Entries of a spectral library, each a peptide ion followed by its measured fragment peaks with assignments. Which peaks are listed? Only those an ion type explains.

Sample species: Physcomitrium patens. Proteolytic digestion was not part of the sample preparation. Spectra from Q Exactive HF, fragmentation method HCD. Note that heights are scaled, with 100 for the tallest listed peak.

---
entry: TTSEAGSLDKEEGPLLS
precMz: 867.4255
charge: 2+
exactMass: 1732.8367
mass: [201.1236, 203.1027, 219.1342, 272.1245, 288.1197, 401.1674, 419.1786, 429.2714, 472.2051, 490.2154, 653.2965, 692.8167, 701.8217, 749.3587, 758.3640, 987.4994, 1100.5863, 1119.5199, 1187.6124, 1244.6395, 1248.5612, 1305.5835, 1315.6748, 1515.7174, 1531.7493]
y: [22, 43, 36, 33, 27, 23, 22, 26, 32, 24, 24, 27, 59, 38, 43, 40, 27, 28, 27, 100, 80, 100, 58, 52, 28]
annotation: ["y2-H2O", "b2", "y2", "b3-H2O", "SEA internal", "b4-H2O", "b4", "y4", "b5-H2O", "b5", "b13 2+", "b14-H2O 2+", "b14 2+", "b15-H2O 2+", "b15 2+", "y9", "y10", "b11", "y11", "y12", "b12", "b13", "y13", "b15", "y15"]
Chance of being right: 99%

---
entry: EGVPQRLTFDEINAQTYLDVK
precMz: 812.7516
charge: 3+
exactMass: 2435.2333
mass: [169.0606, 186.0870, 187.0714, 228.1347, 246.1815, 258.1449, 268.1286, 286.1403, 361.2096, 474.2928, 493.2308, 627.8074, 636.8159, 637.3571, 738.4044, 776.8892, 780.4327, 785.8992, 849.4381, 863.4759, 866.4639, 881.4798, 937.4994, 1010.5357, 1028.5461, 1034.5171, 1051.5436, 1067.0535, 1067.5444, 1068.0498, 1076.0597, 1143.5803, 1164.6216, 1244.6313, 1254.6140, 1272.6221, 1385.7081, 1408.6952]
y: [11, 8, 44, 8, 36, 9, 7, 26, 16, 22, 7, 9, 23, 21, 44, 8, 9, 13, 20, 17, 46, 11, 45, 8, 12, 13, 100, 11, 27, 40, 86, 24, 11, 8, 33, 63, 20, 8]
annotation: ["b2-H2O", "NA internal", "b2", "IN internal", "y2", "a3", "b3-H2O", "b3", "y3", "y4", "TYLD internal", "b11-H2O 2+", "b11 2+", "y5", "y6", "b14-H2O 2+", "b7", "b14 2+", "y7-NH3", "b8-H2O", "y7", "b8", "y8", "b9-H2O", "b9", "y9-NH3", "y9", "y18-H2O 2+", "y18-NH3 2+", "y18-NH3 2+ isotope", "y18 2+", "b10", "y10", "a11", "b11-H2O", "b11", "b12", "y12"]
Chance of being right: 99%

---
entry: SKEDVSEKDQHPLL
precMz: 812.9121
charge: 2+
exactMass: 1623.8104
mass: [183.1491, 211.1439, 216.1342, 245.1858, 342.2388, 345.1769, 460.2044, 461.2874, 479.2972, 531.2779, 559.2727, 607.3564, 628.2990, 640.8288, 642.2973, 690.8242, 705.3500, 722.3828, 738.3629, 747.3660, 775.3486, 803.9077, 850.4773, 903.4421, 979.5215, 1000.4593, 1018.4683, 1066.5524, 1146.5262, 1165.6191, 1255.5880, 1265.5719, 1280.6484, 1283.5859, 1409.6888]
y: [11, 30, 18, 5, 77, 8, 14, 5, 7, 5, 16, 11, 10, 4, 23, 19, 23, 8, 4, 55, 9, 28, 11, 8, 7, 8, 25, 40, 10, 10, 9, 6, 15, 100, 15]
annotation: ["PL-CO internal", "PL internal", "b2", "y2", "y3", "b3", "b4", "y4-H2O", "y4", "a5", "b5", "y5", "b6-H2O", "y11 2+", "b11 2+", "b12 2+", "y12 2+", "y6", "b13-H2O 2+", "b13 2+", "b7", "p-H2O 2+", "y7", "b8", "y8", "b9-H2O", "b9", "y9", "b10", "y10", "a11", "b11-H2O", "y11", "b11", "y12"]
Chance of being right: 99%

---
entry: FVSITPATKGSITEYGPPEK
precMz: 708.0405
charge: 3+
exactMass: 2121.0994
mass: [169.0967, 173.0920, 173.1280, 187.1069, 195.1133, 201.1232, 219.1489, 231.0989, 247.1441, 270.1448, 302.1714, 316.1657, 334.1758, 371.1927, 398.2394, 470.2615, 527.2821, 690.3444, 703.8622, 739.3759, 787.9077, 819.3866, 838.4290, 894.9702, 920.4379, 929.9846, 938.4888, 988.0203, 1177.5748, 1305.6624, 1574.8064]
y: [3, 5, 7, 4, 4, 4, 71, 4, 24, 6, 6, 8, 9, 3, 8, 9, 9, 5, 9, 5, 70, 5, 32, 8, 7, 7, 100, 5, 24, 8, 5]
annotation: ["PA internal", "AT internal", "SI-CO internal", "y3 2+", "PP internal", "SI internal", "a2", "TE internal", "b2", "TPA internal", "SIT internal", "b3-H2O", "b3", "TPAT internal", "PATK internal", "y4", "y5", "y6", "y13 2+", "y14 2+", "y15 2+", "y7", "y16 2+", "y17 2+", "y8", "y18-NH3 2+", "y18 2+", "y19 2+", "y11", "y12", "y15"]
Chance of being right: 99%

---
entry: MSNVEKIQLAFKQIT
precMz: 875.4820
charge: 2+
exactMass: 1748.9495
mass: [214.1550, 242.1497, 276.1705, 315.1119, 333.1226, 343.1973, 361.2080, 370.2446, 404.1963, 432.1914, 475.2666, 489.3036, 517.3137, 561.2349, 636.3718, 695.3831, 707.4117, 750.4066, 759.4116, 759.9130, 784.4023, 802.4156, 807.4399, 815.9541, 820.4944, 866.4791, 866.9711, 930.4716, 948.5526, 1043.5596, 1061.6377, 1114.5923, 1189.7311, 1261.6626, 1318.7729, 1389.7570]
y: [16, 20, 23, 9, 42, 22, 19, 19, 34, 33, 9, 34, 13, 25, 19, 12, 15, 53, 99, 100, 12, 34, 9, 59, 10, 12, 28, 22, 9, 35, 17, 49, 15, 61, 21, 38]
annotation: ["IQ-CO internal", "IQ internal", "FK internal", "b3-H2O", "b3", "y3-H2O", "y3", "KIQ internal", "a4", "b4", "AFKQ internal", "y4", "FKQI internal", "b5", "y5", "b12 2+", "y6", "b13-H2O 2+", "b13 2+", "b13 2+ isotope", "b7-H2O", "b7", "b14-NH3 2+", "b14 2+", "y7", "p-H2O 2+", "p-NH3 2+", "b8", "y8", "b9", "y9", "b10", "y10", "b11", "y11", "b12"]
Chance of being right: 99%